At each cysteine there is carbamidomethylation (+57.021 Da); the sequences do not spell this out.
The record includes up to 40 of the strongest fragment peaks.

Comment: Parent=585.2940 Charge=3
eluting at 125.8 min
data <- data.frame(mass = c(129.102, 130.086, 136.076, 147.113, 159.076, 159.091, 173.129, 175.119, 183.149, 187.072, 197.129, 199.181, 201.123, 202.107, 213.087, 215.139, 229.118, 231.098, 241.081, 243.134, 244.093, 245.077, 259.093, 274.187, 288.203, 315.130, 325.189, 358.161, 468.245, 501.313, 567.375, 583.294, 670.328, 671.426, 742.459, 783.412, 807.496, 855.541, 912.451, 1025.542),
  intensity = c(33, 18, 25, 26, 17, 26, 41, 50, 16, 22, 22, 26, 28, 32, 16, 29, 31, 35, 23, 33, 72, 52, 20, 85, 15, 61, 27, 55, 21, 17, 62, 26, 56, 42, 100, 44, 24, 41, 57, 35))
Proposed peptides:
  EELDEIIELSGHDVR [99%]
Modified residues: none; Monoisotopic mass: 1752.8530 Da; Bonds covered: 8 of 14; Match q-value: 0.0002
Assigned peaks: y2 = 274.187 | y8 = 912.451 | y6 = 670.328 | internal ELD = 358.161 | y1 = 175.119 | y7 = 783.412 | a2 = 231.098 | y9 = 1025.542 | y5 = 583.294 | b2-H2O = 241.081 | b2 = 259.093

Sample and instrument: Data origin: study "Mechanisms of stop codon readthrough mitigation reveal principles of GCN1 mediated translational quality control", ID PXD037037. Species listed for the study: Caenorhabditis elegans and Homo sapiens. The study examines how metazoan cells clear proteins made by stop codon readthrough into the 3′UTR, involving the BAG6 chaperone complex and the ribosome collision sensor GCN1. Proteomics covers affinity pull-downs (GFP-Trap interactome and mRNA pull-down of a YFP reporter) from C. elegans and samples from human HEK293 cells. For digestion, trypsin was used. Measured on Q Exactive HF (HCD).